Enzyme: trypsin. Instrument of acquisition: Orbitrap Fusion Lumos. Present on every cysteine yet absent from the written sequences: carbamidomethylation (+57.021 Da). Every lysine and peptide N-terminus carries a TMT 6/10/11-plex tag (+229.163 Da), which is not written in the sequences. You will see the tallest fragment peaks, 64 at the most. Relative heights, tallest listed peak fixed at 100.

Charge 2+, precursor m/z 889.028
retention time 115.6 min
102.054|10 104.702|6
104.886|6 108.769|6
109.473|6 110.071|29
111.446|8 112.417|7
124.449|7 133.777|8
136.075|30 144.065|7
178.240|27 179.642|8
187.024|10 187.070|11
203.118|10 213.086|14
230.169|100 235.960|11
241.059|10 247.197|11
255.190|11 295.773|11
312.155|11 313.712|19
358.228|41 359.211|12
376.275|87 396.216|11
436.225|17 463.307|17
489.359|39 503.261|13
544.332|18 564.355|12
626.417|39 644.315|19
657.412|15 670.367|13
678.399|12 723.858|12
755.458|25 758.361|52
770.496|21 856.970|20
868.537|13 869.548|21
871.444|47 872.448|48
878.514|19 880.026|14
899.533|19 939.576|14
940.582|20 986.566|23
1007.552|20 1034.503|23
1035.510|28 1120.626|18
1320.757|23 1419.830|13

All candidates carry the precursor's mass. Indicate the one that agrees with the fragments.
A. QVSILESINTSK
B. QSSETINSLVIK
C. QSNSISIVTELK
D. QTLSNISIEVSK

Option A: QVSILESINTSK. Matched b and y ion counts: 14 for A, 4 for B, 4 for C and 4 for D.

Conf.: 99%
Peak labels: 376.28 y1; 463.31 y2; 564.36 y3; 678.40 y4; 878.51 y6; 1007.55 y7; 1320.76 y10; 1419.83 y11; 358.23 b1; 544.33 b3; 657.41 b4; 770.50 b5; 899.53 b6; 986.57 b7; 880.03 prec-H2O²⁺; 102.05 imm. E; 230.17 tag ion